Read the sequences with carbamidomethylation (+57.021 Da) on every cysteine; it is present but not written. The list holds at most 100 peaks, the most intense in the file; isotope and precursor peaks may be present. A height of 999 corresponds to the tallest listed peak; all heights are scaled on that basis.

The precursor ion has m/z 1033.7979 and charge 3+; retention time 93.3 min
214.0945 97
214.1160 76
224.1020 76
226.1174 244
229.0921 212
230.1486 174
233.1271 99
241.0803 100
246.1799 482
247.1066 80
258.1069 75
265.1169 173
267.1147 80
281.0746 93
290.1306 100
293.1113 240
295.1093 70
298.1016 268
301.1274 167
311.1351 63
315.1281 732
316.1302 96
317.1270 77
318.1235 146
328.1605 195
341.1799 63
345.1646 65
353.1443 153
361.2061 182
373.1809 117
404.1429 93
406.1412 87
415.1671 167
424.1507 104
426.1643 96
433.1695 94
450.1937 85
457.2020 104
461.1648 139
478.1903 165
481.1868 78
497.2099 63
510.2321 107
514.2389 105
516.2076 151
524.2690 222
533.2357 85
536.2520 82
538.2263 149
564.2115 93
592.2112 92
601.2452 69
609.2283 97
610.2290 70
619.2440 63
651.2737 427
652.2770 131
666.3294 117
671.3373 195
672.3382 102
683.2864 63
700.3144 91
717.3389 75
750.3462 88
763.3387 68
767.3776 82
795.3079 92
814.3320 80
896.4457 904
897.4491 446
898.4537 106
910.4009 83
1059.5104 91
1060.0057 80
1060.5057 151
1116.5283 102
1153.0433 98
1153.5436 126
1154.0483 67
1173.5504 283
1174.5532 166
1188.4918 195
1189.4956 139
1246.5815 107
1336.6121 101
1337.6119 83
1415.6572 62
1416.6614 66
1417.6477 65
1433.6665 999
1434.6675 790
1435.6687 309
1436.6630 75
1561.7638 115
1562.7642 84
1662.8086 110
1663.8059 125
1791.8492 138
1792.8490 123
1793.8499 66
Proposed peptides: {"GQEYMWWNNVETKPYGGYPQFYDVK": 0.99}
Explained intensity: 79% | Precursor neutral mass: 3098.372 Da
Ion assignments: 214.12 (internal NV), 226.12 (internal PQ), 229.09 (internal NN), 230.15 (internal TK), 246.18 (y(2)), 258.11 (internal QE), 265.12 (internal EY-CO), 267.11 (internal YM-CO), 290.13 (internal MW-CO), 293.11 (internal EY), 295.11 (internal YM), 298.10 (b(3)-NH3), 301.13 (internal WN), 311.14 (internal FY), 315.13 (b(3)), 316.13 (b(3) isotope), 318.12 (internal MW), 328.16 (internal NNV), 361.21 (y(3)), 406.14 (internal EYM-H2O), 415.17 (internal WNN), 424.15 (internal EYM), 426.16 (internal FYD), 450.19 (a(4)), 457.20 (internal NNVE), 461.16 (b(4)-NH3), 478.19 (b(4)), 481.19 (internal YMW), 514.24 (internal WNNV), 524.27 (y(4)), 538.23 (internal PYGGY), 601.25 (internal WWNN), 609.23 (b(5)), 610.23 (internal EYMW), 651.27 (internal PQFYD), 652.28 (internal PQFYD isotope), 671.34 (y(5)), 672.34 (y(5) isotope), 717.34 (y(12)^2), 750.35 (internal PQFYDV), 795.31 (b(6)), 896.45 (y(7)), 897.45 (y(7) isotope), 898.45 (y(7) 2nd isotope), 1059.51 (y(8)), 1116.53 (y(9)), 1153.04 (y(19)^2), 1153.54 (y(19)^2 isotope), 1154.05 (y(19)^2 2nd isotope), 1173.55 (y(10)), 1174.55 (y(10) isotope), 1336.61 (y(11)), 1337.61 (y(11) isotope), 1415.66 (y(12)-H2O), 1416.66 (y(12)-H2O isotope), 1433.67 (y(12)), 1434.67 (y(12) isotope), 1435.67 (y(12) 2nd isotope), 1436.66 (y(12) 3rd isotope), 1561.76 (y(13)), 1562.76 (y(13) isotope), 1662.81 (y(14)), 1663.81 (y(14) isotope), 1791.85 (y(15)), 1792.85 (y(15) isotope), 1793.85 (y(15) 2nd isotope)

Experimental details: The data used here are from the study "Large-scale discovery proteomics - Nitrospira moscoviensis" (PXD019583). Source organism: Nitrospira moscoviensis. Experimental condition: run type: fraction series; strain: M-1; genome: NZ_CP011801.1; material: cells; medium: NOB mineral salts medium with nitrite; setting: membrane bioreactor, steady state; extract: soluble protein fraction, high pH reversed-phase fractionated; fraction: high pH fraction 8. Proteins were subjected to digestion with trypsin. Recorded on Q Exactive.